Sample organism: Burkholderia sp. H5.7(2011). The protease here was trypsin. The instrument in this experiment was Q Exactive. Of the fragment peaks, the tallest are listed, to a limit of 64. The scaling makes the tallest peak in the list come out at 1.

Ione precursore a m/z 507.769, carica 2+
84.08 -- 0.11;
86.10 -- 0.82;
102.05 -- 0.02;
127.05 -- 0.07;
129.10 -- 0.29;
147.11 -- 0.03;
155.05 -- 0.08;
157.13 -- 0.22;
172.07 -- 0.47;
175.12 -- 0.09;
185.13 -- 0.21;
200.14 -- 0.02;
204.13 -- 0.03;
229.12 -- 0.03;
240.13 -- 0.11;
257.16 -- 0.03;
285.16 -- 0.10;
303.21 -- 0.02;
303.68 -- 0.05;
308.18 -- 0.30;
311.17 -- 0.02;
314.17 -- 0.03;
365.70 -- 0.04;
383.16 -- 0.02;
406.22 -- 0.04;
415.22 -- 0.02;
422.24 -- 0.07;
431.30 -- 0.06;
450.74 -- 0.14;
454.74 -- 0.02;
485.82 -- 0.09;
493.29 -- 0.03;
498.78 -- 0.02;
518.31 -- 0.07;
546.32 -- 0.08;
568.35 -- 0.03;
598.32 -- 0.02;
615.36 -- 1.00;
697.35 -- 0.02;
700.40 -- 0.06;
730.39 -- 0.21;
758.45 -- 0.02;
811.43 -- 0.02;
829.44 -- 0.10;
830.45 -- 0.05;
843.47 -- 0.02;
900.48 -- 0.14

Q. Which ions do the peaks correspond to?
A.
615.36 → y5
86.10 → imm. L/I
172.07 → b2
308.18 → y5(2+)
730.39 → y6
84.08 → imm. K-NH3
285.16 → b3
175.12 → y1
155.05 → b2-NH3
422.24 → y7(2+)
518.31 → y4
365.70 → y6(2+)
229.12 → internal LD
257.16 → a3
843.47 → y7
383.16 → b4-NH3

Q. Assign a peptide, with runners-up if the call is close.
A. GNLDPSKQR
ID confidence: 0.99

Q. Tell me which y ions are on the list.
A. y1, y4, y5, y6 and y7.

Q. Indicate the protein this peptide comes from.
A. Malic enzyme (maeB_1, A0AAE8T5B2, Burkholderia cepacia), residues 230 to 238; it is shared, with other genes numbering 15.